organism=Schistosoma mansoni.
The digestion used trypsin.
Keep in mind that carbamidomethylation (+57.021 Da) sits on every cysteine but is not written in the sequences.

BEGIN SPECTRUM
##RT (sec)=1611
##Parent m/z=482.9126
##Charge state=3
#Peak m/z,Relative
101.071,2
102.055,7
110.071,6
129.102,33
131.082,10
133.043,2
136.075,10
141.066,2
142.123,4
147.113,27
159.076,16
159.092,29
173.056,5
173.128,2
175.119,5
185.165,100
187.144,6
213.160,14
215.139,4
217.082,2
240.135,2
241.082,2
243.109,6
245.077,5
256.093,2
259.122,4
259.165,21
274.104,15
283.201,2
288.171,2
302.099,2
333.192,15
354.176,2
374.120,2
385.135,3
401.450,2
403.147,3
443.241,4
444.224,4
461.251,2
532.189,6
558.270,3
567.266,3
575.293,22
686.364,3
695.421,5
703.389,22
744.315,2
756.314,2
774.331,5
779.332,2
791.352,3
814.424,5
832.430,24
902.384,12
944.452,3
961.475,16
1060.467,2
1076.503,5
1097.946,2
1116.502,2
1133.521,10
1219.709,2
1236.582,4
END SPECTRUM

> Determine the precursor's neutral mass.
It is 1445.716 Da, since (m/z − 1.00728) × 3 gives that value.

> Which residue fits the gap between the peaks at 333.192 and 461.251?
Observed difference: 128.059. Matching residue: glutamine (Q). Residue mass: 128.059.

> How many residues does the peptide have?
Number of residues: 12.

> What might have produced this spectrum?
  VITGDEEKNQWK	secure, 99%

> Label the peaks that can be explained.
147.113 -> y1 +K | 333.192 -> y2 +W | 461.251 -> y3 +Q | 575.293 -> y4 +N | 703.389 -> y5 +K | 832.430 -> y6 +E | 961.475 -> y7 +E | 1076.503 -> y8 +D | 1133.521 -> y9 +G | 567.266 -> y9 2+ | 213.160 -> b2 +VI | 129.102 -> y1-H2O | 443.241 -> y3-H2O | 444.224 -> y3-NH3 | 558.270 -> y4-NH3 | 686.364 -> y5-NH3 | 814.424 -> y6-H2O | 944.452 -> y7-NH3 | 1116.502 -> y9-NH3 | 185.165 -> a2 | 131.082 -> int. TG-CO | 141.066 -> int. TG-H2O | 159.076 -> int. TG | 173.056 -> int. GD | 187.144 -> int. IT-CO | 215.139 -> int. IT | 217.082 -> int. DE-CO | 243.109 -> int. NQ | 245.077 -> int. DE | 256.093 -> int. TGD-H2O | 274.104 -> int. TGD | 302.099 -> int. GDE | 374.120 -> int. DEE | 403.147 -> int. TGDE | 101.071 -> immonium Q | 102.055 -> immonium E | 159.092 -> immonium W

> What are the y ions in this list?
y1, y2, y3, y4, y5, y6, y7, y8 and y9.

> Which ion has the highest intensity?
The peak at m/z 185.165 is assigned to a2, which represents the first 2 residues (VI), charge 1+, minus CO.

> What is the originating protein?
Lupus la ribonucleoprotein, putative (C4QIH2), residues 330 to 341.